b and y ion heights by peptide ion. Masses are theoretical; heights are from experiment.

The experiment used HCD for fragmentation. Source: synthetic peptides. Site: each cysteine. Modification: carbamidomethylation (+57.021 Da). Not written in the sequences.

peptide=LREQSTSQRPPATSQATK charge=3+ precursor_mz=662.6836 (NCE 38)
147.113  636 [y1]
248.160  678 [y2]
543.786  441 [b9++]
726.881  204 [b13++]
770.397  769 [b14++]
834.427  999 [b15++]
869.945  579 [b16++]
900.479  243 [y9]
920.469  313 [b17++]

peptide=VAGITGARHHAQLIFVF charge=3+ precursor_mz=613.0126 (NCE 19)
166.086  440 [y1]
171.113  19 [b2]
265.155  101 [y2]
341.218  4 [b4]
412.223  14 [y3]
525.307  76 [y4]
600.323  17 [b12++]
656.865  79 [b13++]
698.386  6 [y12++]
713.407  338 [b14++]
748.910  15 [y13++]
786.942  999 [b15++]
833.962  53 [y15++]
836.476  856 [b16++]
837.487  249 [y7]
869.481  16 [y16++]

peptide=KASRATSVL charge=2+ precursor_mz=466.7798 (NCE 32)
132.102  501 [y1]
200.139  95 [b2]
231.170  144 [y2]
308.182  46 [b6++]
351.698  381 [b7++]
401.233  509 [b8++]
443.272  37 [b4]
514.310  28 [b5]
615.357  95 [b6]
646.388  51 [y6]
702.389  471 [b7]
733.420  455 [y7]
801.458  493 [b8]
804.457  999 [y8]

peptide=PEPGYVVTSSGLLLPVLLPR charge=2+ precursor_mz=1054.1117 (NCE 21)
227.103  63 [b2]
272.172  188 [y2]
385.256  124 [y3]
498.340  60 [y4]
544.240  107 [b5]
643.309  167 [b6]
694.461  603 [y6]
742.377  129 [b7]
807.545  243 [y7]
843.425  81 [b8]
920.629  105 [y8]
930.457  85 [b9]
941.064  999 [y18++]
1017.489  96 [b10]
1090.735  115 [y10]
1177.767  87 [y11]
1187.594  87 [b12]
1264.799  92 [y12]
1300.678  102 [b13]
1365.846  132 [y13]
1413.762  239 [b14]
1464.915  164 [y14]
1563.983  84 [y15]
1609.884  47 [b16]
1836.052  47 [b18]

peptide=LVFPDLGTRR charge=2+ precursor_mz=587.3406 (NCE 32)
175.119  243 [y1]
213.160  618 [b2]
301.690  799 [y5++]
331.220  13 [y2]
359.204  34 [y6++]
360.228  98 [b3]
407.730  813 [y7++]
457.281  11 [b4]
481.264  999 [y8++]
489.289  61 [y4]
530.799  181 [y9++]
572.308  68 [b5]
602.373  322 [y5]
717.400  40 [y6]
814.453  398 [y7]
961.521  114 [y8]
999.562  81 [b9]
1060.590  16 [y9]

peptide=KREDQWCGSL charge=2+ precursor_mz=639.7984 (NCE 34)
132.102  439 [y1]
219.134  519 [y2]
276.155  101 [y3]
285.203  93 [b2]
414.246  78 [b3]
422.209  189 [b6++]
436.186  236 [y4]
502.224  355 [b7++]
529.273  999 [b4]
530.735  253 [b8++]
574.251  320 [b9++]
622.265  104 [y5]
657.331  650 [b5]
843.411  883 [b6]
1003.441  200 [b7]
1060.463  464 [b8]
1147.495  136 [b9]
1150.495  92 [y9]